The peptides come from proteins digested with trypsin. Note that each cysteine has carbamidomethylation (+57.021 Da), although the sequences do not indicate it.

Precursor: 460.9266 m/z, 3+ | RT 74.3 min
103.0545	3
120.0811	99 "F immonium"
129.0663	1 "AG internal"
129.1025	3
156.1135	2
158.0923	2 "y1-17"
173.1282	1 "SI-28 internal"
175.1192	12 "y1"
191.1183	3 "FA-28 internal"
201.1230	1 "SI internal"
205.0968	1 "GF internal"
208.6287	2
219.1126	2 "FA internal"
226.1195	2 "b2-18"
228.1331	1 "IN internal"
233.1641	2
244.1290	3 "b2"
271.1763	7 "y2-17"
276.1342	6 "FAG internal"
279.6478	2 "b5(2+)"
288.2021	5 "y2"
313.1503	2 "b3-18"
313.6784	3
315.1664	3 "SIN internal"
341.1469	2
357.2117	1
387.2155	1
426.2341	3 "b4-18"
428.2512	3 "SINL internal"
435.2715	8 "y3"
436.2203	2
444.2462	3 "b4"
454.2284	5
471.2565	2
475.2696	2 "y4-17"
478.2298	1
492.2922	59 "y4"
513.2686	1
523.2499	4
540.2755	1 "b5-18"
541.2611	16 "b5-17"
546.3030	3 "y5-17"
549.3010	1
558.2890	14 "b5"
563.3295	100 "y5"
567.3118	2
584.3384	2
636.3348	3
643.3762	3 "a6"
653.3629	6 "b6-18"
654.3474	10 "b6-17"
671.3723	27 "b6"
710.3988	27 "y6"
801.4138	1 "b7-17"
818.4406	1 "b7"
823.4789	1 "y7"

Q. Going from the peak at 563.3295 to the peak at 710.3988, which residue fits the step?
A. Peak-to-peak difference 147.0693; matches phenylalanine (F), residue mass 147.0684.

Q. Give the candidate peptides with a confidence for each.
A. DKSINLFAGFLR
Confidence: near certain, 99%

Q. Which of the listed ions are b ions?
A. b2, b4, b5, b6 and b7.

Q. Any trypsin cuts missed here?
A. The number of missed sites is 1: after K2.

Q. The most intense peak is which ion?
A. The peak at m/z 563.3295 is the ion y5, which here means the last 5 residues (AGFLR), charge 1+.

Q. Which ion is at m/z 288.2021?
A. m/z 288.2021 is due to y2, that is, the last 2 residues (LR), charge 1+.